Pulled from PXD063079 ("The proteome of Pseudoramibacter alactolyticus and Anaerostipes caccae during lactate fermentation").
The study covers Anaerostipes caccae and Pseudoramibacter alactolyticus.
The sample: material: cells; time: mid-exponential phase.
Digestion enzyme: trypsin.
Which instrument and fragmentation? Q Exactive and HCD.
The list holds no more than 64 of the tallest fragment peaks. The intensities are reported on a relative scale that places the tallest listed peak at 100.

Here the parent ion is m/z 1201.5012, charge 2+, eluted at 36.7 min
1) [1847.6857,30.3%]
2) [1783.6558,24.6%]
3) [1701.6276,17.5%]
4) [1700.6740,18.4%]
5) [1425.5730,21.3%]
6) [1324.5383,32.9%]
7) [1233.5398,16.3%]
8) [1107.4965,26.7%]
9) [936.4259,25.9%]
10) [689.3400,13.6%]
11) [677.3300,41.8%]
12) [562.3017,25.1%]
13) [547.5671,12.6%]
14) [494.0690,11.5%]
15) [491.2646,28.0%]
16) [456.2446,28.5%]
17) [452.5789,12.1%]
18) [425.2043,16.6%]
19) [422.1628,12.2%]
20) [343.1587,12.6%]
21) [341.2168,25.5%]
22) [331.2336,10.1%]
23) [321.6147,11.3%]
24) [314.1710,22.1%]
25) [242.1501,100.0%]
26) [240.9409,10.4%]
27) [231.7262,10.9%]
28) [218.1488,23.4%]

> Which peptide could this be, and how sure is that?
1. IQVDVM(+15.99)DC(+57.02)TGC(+57.02)GNC(+57.02)VDAC(+57.02)IAK, 0.99

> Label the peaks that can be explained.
[(218.15, "y2+"), (242.15, "b2+"), (314.17, "internal-VDV"), (331.23, "y3+"), (341.22, "b3+"), (343.16, "internal-QVD"), (456.24, "b4+"), (491.26, "y4+"), (562.30, "y5+"), (677.33, "y6+"), (936.43, "y8+"), (1107.50, "y10+"), (1324.54, "y12+"), (1847.69, "y16+")]

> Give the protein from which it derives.
Pyruvate:ferredoxin oxidoreductase (nifJ, E6MEU9, Pseudoramibacter alactolyticus), residues 745 to 765.

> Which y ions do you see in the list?
y2, y3, y4, y5, y6, y8, y10, y12 and y16.

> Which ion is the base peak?
Ion: b2+. m/z: 242.1501. Corresponds to the first 2 residues (IQ), charge 1+.